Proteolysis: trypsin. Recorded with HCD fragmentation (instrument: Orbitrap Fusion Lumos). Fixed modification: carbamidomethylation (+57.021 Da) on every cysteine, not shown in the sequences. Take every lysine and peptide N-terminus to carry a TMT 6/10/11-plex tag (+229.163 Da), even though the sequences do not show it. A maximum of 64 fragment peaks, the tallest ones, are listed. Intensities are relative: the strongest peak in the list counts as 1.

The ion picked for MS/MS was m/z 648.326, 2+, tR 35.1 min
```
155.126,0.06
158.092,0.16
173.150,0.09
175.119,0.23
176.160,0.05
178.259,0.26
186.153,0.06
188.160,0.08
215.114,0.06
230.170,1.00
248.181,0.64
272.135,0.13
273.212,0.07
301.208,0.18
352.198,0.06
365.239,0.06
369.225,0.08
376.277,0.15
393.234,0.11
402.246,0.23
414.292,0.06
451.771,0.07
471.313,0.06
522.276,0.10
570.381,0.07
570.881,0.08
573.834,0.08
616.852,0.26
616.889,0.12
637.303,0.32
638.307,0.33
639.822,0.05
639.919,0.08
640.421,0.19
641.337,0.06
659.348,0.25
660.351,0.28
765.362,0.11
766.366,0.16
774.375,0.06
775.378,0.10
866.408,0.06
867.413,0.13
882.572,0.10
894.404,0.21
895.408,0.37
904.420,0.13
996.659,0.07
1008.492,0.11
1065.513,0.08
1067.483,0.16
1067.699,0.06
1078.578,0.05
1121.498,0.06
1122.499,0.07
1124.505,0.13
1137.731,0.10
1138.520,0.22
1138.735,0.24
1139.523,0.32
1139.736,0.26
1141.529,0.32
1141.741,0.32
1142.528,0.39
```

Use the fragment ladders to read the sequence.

The neutral mass is 1294.637 Da for the 2+ precursor at m/z 648.326.

y series, C-terminal end first, starting from the mass of water plus a proton (19.018):
y1 175.119: +156.101 = R
y? 402.246: +227.127 = a gap that could be A + R, or L/I + N, or Q + V
y? 659.348: +257.102 = a gap that could be A + W, or C(+57.02) + P, or E + Q
y? 774.375: +115.027 = D
Spacing between the final y ion and MH+: 521.27 = a gap that could be E + Y, after taking off the terminal +229.16

b ladder, starting at 1.007 for a proton, read from the N-terminus:
b1 393.234: +392.227 = Y with the terminal +229.16
b2 522.276: +129.042 = E
b3 637.303: +115.027 = D
b4 765.362: +128.059 = Q
b5 894.404: +129.042 = E

These singly charged ions give only part of the sequence: YEDQE[227.127 Da]R.

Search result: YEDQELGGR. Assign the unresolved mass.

The gap of 227.127 is LGG, calculated 227.127.
The peptide's calculated mass is 1294.636 Da.

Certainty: 99%
Explained peaks:
y1-NH3	158.092
y1	175.119
y2-NH3	215.114
whole tag	230.170
y3-NH3	272.135
a1	365.239
b1	393.234
y4	402.246
b2	522.276
b3	637.303
y6-H2O	641.337
y6	659.348
b4	765.362
y7	774.375
a5	866.408
b5	894.404
Likely also present: AIGVKPPR, charge 2, m/z 648.43; its peaks: y3 369.225, b2 414.292, b3 471.313, b4 570.381, y6 882.572